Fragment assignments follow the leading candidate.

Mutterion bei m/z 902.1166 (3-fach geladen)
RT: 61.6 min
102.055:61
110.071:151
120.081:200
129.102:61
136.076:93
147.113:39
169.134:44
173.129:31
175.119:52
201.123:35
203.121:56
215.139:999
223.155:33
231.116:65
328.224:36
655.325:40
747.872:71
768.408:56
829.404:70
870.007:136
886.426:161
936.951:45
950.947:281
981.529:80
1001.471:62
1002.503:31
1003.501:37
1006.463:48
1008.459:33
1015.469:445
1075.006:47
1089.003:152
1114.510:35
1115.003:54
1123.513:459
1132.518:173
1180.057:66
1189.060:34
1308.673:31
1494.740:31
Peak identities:
215.139  y2 +PV
328.224  y3 +L
231.116  b2 +VM
655.325  b6
768.408  b7 +L
981.529  b9 +GR
1308.673  b12 +PTE
1494.740  b14 +GE
747.872  b14++
829.404  b15++ +Y
886.426  b16++ +N
950.947  b17++ +E
1015.469  b18++ +E
1089.003  b19++ +F
1132.518  b20++ +S
1189.060  b21++ +L
1006.463  b18-H2O++
1123.513  b20-H2O++
1180.057  b21-H2O++
203.121  a2
173.129  int VT-CO
201.123  int VT
102.055  imm E
110.071  imm H
120.081  imm F
136.076  imm Y
Likeliest peptide: VMVTSHLGRPTEGEYNEEFSLLPV (prob. 0.99)
Mods: none
Matched intensity: 85%
Backbone bonds with an ion: 14 of 23
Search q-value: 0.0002
Precursor neutral mass: 2703.328 Da

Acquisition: Digestion: trypsin. Precursor fragmentation: HCD.